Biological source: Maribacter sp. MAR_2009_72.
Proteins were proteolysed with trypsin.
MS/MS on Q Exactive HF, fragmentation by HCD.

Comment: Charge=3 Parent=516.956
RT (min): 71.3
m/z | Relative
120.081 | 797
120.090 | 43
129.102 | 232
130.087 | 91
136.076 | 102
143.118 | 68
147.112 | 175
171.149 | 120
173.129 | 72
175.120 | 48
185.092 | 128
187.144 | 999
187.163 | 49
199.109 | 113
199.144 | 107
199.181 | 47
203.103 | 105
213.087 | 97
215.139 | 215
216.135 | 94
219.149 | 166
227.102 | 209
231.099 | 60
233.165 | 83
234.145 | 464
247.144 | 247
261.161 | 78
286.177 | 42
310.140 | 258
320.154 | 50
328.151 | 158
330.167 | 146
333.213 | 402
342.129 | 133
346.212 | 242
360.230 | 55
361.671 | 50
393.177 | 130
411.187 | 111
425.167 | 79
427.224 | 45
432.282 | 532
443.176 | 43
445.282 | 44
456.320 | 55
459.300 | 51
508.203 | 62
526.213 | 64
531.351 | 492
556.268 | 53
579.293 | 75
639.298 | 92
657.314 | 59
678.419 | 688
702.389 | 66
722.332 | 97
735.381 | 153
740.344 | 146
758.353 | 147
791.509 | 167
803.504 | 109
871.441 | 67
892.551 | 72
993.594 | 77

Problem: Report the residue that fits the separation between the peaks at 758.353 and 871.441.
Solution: Spacing 113.088 -> leucine or isoleucine (L/I), residue mass 113.084.

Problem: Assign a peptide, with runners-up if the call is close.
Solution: TLDPETTLFVVVSK - 0.99

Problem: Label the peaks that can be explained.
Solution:
y1: 147.112
y2: 234.145
y3: 333.213
y4: 432.282
y5: 531.351
y6: 678.419
y7: 791.509
y8: 892.551
y9: 993.594
b2: 215.139
b3: 330.167
b4: 427.224
b5: 556.268
b6: 657.314
b7: 758.353
b8: 871.441
y1-H2O: 129.102
y1-NH3: 130.087
y2-H2O: 216.135
b6-H2O: 639.298
b7-H2O: 740.344
a2: 187.144
int VV-CO: 171.149
int DP-CO: 185.092
int PE-CO: 199.109
int VV: 199.144
int TT: 203.103
int DP: 213.087
int FV-CO: 219.149
int PE: 227.102
int ET: 231.099
int LF-CO: 233.165
int FV: 247.144
int LF: 261.161
int VVS: 286.177
int PET-H2O: 310.140
int PET: 328.151
int DPE: 342.129
int FVV: 346.212
int LFV: 360.230
int DPET: 443.176
int FVVV: 445.282
int LFVV: 459.300
F immonium: 120.081

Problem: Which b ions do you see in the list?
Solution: b2, b3, b4, b5, b6, b7 and b8.